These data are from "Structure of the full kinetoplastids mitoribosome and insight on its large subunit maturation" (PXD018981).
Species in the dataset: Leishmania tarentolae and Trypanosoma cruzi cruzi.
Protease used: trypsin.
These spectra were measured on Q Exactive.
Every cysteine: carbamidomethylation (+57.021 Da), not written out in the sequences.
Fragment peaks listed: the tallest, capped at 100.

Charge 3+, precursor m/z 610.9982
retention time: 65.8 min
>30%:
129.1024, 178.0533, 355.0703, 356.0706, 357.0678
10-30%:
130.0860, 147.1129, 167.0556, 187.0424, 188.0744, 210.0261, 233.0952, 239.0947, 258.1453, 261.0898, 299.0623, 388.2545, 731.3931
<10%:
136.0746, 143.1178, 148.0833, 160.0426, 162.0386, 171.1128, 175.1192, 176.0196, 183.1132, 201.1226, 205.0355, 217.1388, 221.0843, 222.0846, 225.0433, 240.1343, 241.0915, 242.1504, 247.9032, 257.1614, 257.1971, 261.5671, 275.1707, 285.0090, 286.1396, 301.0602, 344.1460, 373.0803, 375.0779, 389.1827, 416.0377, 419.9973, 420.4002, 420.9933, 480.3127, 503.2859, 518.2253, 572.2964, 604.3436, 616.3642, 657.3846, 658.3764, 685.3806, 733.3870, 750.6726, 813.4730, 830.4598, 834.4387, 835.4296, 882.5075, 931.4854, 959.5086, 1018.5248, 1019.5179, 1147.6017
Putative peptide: RPGNFIKSPTETQSLR 0.90
PTMs: none
Elemental formula: C79H131N25O25
Calculated monoisotopic mass: 1829.9748 Da
Precursor mass error: -1.1 ppm
Share of listed intensity explained: 9%
Bond coverage: 8 of 15
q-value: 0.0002
Protein's organism: Leishmania tarentolae
Interpreted peaks:
175.12	y1
604.34	y5
733.39	y6
834.44	y7
931.49	y8
1018.52	y9
572.30	b5
685.38	b6
813.47	b7
882.51	b8-H2O
657.38	a6